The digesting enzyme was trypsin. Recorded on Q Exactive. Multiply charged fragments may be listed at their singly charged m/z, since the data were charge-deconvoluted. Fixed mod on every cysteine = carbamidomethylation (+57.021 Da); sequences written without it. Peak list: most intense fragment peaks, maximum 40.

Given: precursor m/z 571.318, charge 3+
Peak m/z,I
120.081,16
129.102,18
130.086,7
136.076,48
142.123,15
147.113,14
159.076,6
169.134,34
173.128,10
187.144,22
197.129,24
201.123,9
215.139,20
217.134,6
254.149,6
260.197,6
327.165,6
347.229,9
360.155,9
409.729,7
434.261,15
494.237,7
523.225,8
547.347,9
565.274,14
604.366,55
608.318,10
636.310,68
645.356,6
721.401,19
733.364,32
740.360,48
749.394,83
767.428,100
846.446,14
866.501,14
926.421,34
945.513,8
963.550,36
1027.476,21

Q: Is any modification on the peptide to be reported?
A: No, none.

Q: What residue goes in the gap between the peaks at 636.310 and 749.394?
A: The gap comes to 113.084. The residue that fits is leucine or isoleucine (L/I), residue mass 113.084.

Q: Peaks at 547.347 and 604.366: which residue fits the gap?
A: The spacing of 57.019 matches glycine (G), whose residue mass is 57.021.

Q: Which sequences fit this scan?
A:
* INEHAAIPVYGISSLK	firm

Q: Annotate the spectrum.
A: 147.113 [y1], 260.197 [y2], 347.229 [y3], 434.261 [y4], 547.347 [y5], 604.366 [y6], 767.428 [y7], 866.501 [y8], 963.550 [y9], 494.237 [b4], 565.274 [b5], 636.310 [b6], 749.394 [b7], 846.446 [b8], 945.513 [b9], 129.102 [y1-H2O], 130.086 [y1-NH3], 608.318 [a6], 721.401 [a7], 169.134 [internal PV-CO], 173.128 [internal IS-CO], 197.129 [internal PV], 201.123 [internal IS], 136.076 [imm(Y)]